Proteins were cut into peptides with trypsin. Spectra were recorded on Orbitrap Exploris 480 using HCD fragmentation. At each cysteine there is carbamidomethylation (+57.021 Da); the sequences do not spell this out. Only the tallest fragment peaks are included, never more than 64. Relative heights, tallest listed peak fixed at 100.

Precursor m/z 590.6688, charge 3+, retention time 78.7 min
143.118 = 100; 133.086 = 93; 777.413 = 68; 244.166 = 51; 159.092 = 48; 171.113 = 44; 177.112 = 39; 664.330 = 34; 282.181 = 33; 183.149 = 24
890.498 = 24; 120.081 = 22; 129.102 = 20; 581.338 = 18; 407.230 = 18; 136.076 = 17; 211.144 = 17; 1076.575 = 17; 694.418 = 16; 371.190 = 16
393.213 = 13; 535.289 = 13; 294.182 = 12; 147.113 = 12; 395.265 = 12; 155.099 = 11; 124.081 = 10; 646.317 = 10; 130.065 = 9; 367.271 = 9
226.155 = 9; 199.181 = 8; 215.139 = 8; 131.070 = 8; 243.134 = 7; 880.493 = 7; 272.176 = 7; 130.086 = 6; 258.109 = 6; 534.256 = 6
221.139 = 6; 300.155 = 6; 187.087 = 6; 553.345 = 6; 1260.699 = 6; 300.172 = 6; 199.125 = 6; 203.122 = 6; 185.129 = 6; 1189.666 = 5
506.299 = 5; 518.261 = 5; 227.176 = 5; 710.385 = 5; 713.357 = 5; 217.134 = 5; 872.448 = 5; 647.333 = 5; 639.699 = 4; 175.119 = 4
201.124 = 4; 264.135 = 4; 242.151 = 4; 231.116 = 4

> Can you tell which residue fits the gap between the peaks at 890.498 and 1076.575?
The peaks are 186.077 apart, matching tryptophan (W) with residue mass 186.079.

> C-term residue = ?
The residue is lysine (K).

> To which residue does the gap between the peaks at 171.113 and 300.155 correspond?
The spacing comes out at 129.042. That corresponds to glutamate (E), residue mass 129.043.

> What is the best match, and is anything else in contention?
GLEPLALWILEQYPK (secure, 99%)

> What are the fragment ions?
147.113 (y(1)); 244.166 (y(2)); 407.230 (y(3)); 535.289 (y(4)); 664.330 (y(5)); 777.413 (y(6)); 890.498 (y(7)); 1076.575 (y(8)); 1189.666 (y(9)); 1260.699 (y(10)); 171.113 (b(2)); 300.155 (b(3)); 694.418 (b(7)); 880.493 (b(8)); 129.102 (y(1)-H2O); 130.086 (y(1)-NH3); 226.155 (y(2)-H2O); 518.261 (y(4)-NH3); 646.317 (y(5)-H2O); 143.118 (a(2)); 183.149 (int. PL-CO); 185.129 (int. LA); 199.181 (int. IL-CO); 211.144 (int. PL); 215.139 (int. LE-CO); 227.176 (int. IL); 243.134 (int. LE); 258.109 (int. EQ); 272.176 (int. LW-CO); 282.181 (int. PLA); 300.172 (int. LW); 371.190 (int. LEQ); 395.265 (int. PLAL); 534.256 (int. LEQY); 136.076 (imm. Y); 159.092 (imm. W)